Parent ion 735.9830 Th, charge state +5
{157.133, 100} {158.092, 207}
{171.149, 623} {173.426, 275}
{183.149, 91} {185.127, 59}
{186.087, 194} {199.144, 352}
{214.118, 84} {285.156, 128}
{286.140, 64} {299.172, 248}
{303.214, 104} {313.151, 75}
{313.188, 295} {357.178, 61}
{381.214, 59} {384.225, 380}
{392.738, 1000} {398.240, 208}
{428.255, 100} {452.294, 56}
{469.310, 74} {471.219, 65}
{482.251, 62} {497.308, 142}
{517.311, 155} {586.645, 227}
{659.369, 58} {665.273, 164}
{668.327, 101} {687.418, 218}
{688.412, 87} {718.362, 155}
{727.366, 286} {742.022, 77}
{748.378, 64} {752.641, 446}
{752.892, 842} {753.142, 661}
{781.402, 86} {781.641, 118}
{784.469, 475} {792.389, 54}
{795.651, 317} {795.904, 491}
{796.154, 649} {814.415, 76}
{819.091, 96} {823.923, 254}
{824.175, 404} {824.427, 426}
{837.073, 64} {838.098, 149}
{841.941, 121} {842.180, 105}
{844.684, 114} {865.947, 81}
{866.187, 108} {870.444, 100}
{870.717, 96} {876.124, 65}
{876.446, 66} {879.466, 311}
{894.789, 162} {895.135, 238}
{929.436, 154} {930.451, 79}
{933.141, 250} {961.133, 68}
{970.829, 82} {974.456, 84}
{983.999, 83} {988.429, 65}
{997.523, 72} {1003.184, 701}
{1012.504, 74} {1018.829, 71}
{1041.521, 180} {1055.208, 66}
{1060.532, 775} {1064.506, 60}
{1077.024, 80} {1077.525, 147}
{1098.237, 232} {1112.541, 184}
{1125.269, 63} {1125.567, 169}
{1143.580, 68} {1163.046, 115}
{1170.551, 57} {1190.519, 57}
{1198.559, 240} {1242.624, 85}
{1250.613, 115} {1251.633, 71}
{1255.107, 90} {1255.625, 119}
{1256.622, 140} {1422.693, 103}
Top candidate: VVNALGDPIDGLGPVKEEDYRPVEEEAPGIVDRK
Estimated confidence: 0.99
Next best: none found
Precursor error: -0.1 ppm | Share of listed intensity explained: 42% | Bond coverage: 18 of 33 | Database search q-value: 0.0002 | Precursor neutral mass: 3674.879 Da
Ions assigned:
* 303.214 = y2
* 517.311 = y4
* 687.418 = y6
* 784.469 = y7
* 392.738 = y7++
* 428.255 = y8++
* 1242.624 = y11
* 879.466 = y15++
* 586.645 = y15+++
* 819.091 = y21+++
* 1256.622 = y22++
* 838.098 = y22+++
* 894.789 = y24+++
* 933.141 = y25+++
* 970.829 = y26+++
* 1003.184 = y27+++
* 1060.532 = y29+++
* 1098.237 = y30+++
* 199.144 = b2
* 313.188 = b3
* 384.225 = b4
* 497.308 = b5
* 1041.521 = b20++
* 171.149 = a2
* 285.156 = VNA internal
* 286.140 = LGD internal
* 299.172 = NAL internal
* 357.178 = ALGD internal
* 398.240 = VNAL internal

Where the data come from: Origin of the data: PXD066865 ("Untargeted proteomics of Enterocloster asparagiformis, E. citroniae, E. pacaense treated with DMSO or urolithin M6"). Experimental condition: material: cell lysate; treatment: vehicle (DMSO); time: 4 h. Digestion protease: trypsin. Spectra were acquired on Orbitrap Fusion.